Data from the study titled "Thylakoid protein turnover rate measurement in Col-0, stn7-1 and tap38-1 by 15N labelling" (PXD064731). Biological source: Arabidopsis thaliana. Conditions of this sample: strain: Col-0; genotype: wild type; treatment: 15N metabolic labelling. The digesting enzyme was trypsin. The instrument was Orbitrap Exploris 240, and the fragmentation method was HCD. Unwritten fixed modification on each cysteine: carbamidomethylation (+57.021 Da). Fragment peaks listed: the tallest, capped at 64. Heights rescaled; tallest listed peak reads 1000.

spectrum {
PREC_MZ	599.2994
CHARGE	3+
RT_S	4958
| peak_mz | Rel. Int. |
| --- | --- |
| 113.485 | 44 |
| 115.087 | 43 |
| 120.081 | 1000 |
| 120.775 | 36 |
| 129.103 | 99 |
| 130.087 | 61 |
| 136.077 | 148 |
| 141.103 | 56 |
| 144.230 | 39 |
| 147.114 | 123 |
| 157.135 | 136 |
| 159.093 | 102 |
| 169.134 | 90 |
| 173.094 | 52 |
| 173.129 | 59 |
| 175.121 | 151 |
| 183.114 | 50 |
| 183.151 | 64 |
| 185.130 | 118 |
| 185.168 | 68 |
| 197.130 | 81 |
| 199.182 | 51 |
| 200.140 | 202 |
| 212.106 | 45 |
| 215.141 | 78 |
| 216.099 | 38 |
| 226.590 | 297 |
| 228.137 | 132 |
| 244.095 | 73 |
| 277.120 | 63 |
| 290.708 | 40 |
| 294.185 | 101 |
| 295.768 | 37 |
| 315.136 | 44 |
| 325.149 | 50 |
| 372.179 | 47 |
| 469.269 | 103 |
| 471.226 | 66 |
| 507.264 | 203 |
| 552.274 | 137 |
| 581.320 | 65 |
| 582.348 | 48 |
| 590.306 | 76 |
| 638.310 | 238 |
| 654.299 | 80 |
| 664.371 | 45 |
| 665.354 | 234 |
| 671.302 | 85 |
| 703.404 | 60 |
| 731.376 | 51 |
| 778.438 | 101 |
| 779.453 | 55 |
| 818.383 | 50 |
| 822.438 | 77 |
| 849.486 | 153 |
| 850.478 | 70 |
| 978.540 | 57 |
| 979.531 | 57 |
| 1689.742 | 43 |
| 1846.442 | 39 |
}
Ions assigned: Imm-F (120.081), y_5 (665.354), a_2 (200.140), y_7 (849.486), y_4 (552.274), int AL-CO (157.135), b_2 (228.137), y_1 (147.114), int AL (185.130), y_6 (778.438), y_2 (294.185), y_1-H2O (129.103), b_6 (671.302), int NE (244.095), b_4 (471.226), int EF (277.120), y_1-NH3 (130.087), y_8 (978.540), b_7 (818.383), b_3-NH3 (325.149), int LQ[Deamidated]E (372.179), int NEA (315.136), int NE-CO (216.099)
Proposed sequence: NLNEAEFEALLQ[Deamidated]EFK (confidence 98%)
Modifications: deamidation on Q12 | Chemical formula: C81H122N18O28 | Monoisotopic mass: 1794.8676 Da | Precursor error: +4.9 ppm | Matched intensity: 52% | Backbone bonds with an ion: 10 of 14 | Species: Arabidopsis thaliana | Measured neutral mass: 1794.876 Da | Order not shown by the fragments: N1-L2, N3-E4, A5-E6, Q12-E13